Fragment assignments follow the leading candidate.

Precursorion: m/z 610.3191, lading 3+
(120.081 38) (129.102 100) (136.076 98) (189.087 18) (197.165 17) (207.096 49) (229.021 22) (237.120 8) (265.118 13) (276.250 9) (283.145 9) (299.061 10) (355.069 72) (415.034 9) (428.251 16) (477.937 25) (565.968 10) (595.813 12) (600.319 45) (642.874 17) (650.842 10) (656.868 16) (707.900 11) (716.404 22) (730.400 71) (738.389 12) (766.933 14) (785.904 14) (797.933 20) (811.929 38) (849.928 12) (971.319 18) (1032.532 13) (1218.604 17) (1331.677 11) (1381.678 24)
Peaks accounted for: 207.10 [y2+ +TS], 428.25 [b4+], 600.32 [b11++], 656.87 [b12++ +I], 730.40 [b13++ +F], 811.93 [b14++ +Y], 189.09 [y2-H2O+], 265.12 [internal YT], 120.08 [imm(F)], 136.08 [imm(Y)]
Putative IDs:
#1 KIADGSVKREDIFYTS [90%]
PTMs: none | Elemental formula: C81H129N21O27 | Mass error: -0.7 ppm | Explained intensity: 44% | Bonds covered: 5 of 15 | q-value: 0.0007 | Precursor neutral mass: 1827.935 Da | Order not fixed by the main ion series: K1-D4, G5-D11, T15-S16

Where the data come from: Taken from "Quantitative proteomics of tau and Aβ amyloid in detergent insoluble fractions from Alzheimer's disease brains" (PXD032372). Species sampled: Homo sapiens. Experimental condition: material: frontal cortex; clinical group: Alzheimer's disease. Proteins were digested with Lys-N. Acquired on Orbitrap Eclipse with HCD.